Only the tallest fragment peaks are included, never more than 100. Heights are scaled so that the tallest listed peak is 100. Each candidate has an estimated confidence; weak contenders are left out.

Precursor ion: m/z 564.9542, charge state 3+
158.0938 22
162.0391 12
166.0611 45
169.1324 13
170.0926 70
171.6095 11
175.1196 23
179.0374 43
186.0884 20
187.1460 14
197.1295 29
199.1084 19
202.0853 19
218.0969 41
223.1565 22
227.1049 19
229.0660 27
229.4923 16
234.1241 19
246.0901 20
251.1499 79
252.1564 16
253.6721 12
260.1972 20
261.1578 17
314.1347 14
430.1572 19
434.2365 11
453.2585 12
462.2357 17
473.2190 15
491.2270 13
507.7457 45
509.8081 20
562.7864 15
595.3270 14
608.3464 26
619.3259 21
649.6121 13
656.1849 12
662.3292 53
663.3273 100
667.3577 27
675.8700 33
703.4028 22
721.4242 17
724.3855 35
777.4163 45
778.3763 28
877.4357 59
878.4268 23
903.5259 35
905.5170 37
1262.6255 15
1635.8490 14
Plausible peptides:
1. NMNAEDIKLFQQNK: probable
Share of listed intensity explained: 19%
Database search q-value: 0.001
Order not shown by the fragments: N1-M2, A4-D6, L9-Q12, N13-K14
Annotation: 261.1578: y2 | 777.4163: y6 | 905.5170: y7 | 453.2585: y7++ | 509.8081: y8++ | 667.3577: y11++ | 724.3855: y12++ | 246.0901: b2 | 229.0660: b2-NH3 | 218.0969: a2

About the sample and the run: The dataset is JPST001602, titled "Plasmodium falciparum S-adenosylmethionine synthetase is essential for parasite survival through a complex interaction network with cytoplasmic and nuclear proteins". Protein cleavage by trypsin. How were the ions fragmented? By HCD.